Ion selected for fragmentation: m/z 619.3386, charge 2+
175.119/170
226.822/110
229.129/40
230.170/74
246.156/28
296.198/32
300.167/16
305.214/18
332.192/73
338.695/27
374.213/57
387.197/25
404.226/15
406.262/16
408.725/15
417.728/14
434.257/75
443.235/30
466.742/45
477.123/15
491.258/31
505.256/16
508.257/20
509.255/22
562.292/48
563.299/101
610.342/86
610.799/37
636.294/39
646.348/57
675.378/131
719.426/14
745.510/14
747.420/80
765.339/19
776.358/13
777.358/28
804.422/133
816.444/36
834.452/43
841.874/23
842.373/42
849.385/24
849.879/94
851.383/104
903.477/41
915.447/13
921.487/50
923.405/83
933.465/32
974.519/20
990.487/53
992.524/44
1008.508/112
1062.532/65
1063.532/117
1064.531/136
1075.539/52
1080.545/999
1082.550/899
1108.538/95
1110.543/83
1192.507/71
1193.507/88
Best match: (tmtpro)-EELASSAAR 0.99
Mods: a TMTpro tag on the N-terminus; Mass error: -0.7 ppm; Backbone bonds with an ion: 8 of 8; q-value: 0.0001; Residues whose order the peaks leave open: none
Annotated peaks: y1 at 175.119 | y2-NH3 at 229.129 | y2 at 246.156 | y3-NH3 at 300.167 | whole tag at 305.214 | y4-NH3 at 387.197 | y4 at 404.226 | a1 at 406.262 | b1 at 434.257 | y5 at 491.258 | y6 at 562.292 | b2 at 563.299 | y7 at 675.378 | a4 at 719.426 | b4 at 747.420 | y8 at 804.422 | b5-H2O at 816.444 | b5 at 834.452 | b6-H2O at 903.477 | b6 at 921.487 | b7-H2O at 974.519 | b7 at 992.524
Looks chimeric with: (tmtpro)-SRDPGDSAEMMQAR, charge 3, m/z 618.96; its peaks: y3 at 374.213 | y4 at 505.256 | y5 at 636.294 | y6 at 765.339 | y8 at 923.405 | y11 at 1192.507

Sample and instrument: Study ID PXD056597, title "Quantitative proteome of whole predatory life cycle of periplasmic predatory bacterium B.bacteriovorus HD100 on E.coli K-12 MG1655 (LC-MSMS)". Species of origin: Bdellovibrio bacteriovorus HD100. Recorded for this sample: strain: HD100 and K-12 MG1655; material: cell pellet; genotype: wild type; medium: Ca/HEPES buffer. Proteolysis was carried out with trypsin. Instrument = Orbitrap Fusion Lumos.